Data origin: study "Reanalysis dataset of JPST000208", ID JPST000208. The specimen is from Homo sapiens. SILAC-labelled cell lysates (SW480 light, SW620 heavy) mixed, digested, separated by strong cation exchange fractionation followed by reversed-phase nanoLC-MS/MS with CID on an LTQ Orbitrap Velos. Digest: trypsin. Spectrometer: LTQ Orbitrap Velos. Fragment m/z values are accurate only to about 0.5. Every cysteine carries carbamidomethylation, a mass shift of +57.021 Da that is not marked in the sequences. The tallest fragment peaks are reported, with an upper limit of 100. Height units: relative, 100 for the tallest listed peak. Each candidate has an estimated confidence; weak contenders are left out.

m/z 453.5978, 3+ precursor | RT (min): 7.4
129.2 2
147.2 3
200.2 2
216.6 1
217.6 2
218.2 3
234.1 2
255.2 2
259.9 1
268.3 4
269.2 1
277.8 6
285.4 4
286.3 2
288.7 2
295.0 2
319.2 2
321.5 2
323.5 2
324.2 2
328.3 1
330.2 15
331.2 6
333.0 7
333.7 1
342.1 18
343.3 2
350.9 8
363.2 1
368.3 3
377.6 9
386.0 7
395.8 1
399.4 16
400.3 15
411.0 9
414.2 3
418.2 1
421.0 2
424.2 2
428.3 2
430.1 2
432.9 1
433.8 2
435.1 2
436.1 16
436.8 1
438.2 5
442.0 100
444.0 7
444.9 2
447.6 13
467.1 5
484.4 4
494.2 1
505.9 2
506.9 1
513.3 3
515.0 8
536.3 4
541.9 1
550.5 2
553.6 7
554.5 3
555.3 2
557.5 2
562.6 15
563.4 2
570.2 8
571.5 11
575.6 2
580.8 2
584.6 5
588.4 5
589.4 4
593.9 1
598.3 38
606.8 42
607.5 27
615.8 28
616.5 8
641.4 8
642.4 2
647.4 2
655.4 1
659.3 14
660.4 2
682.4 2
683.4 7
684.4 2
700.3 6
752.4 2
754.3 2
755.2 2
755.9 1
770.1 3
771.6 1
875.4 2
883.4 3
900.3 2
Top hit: KRAQSEAEKLAK - 0.99
Mods: none
Calculated monoisotopic mass: 1357.7678 Da
Intensity explained: 58%
Protein match: Moesin (MSN, P26038)
Protein's organism: Homo sapiens
Neutral mass: 1357.772 Da
Fragment annotation:
147.2 y(1)
218.2 y(2)
588.4 y(5)
659.3 y(6)
330.2 y(6)++
615.8 y(11)++
411.0 y(11)+++
484.4 b(4)
700.3 b(6)
350.9 b(6)++
900.3 b(8)
515.0 b(9)++
606.8 b(11)++
570.2 y(5)-H2O
641.4 y(6)-H2O
442.0 b(8)-H2O++
562.6 b(10)-H2O++
342.1 b(6)-H2O++ or b(6)-NH3++
377.6 b(7)-H2O++ or b(7)-NH3++
571.5 b(10)++ or b(5)
598.3 b(11)-H2O++ or b(11)-NH3++
447.6 precursor-H2O+++
642.4 y(6)-H2O isotope
660.4 y(6) isotope